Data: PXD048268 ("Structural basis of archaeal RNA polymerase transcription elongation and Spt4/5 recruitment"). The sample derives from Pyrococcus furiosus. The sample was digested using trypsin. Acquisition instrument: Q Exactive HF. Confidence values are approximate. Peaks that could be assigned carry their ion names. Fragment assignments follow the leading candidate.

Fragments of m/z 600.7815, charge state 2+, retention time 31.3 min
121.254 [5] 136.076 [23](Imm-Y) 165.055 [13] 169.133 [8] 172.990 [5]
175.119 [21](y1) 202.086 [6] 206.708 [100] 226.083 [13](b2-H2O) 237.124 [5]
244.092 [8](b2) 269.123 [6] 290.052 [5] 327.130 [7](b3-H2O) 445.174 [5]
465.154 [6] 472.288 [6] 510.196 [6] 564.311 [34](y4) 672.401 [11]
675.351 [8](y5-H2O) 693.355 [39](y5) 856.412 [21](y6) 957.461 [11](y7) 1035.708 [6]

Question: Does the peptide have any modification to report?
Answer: Modifications to report: none.

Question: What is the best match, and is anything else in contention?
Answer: ENTYEFLER
Match confidence: almost certain, 99%
Other possibilities: nothing close

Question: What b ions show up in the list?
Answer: b2.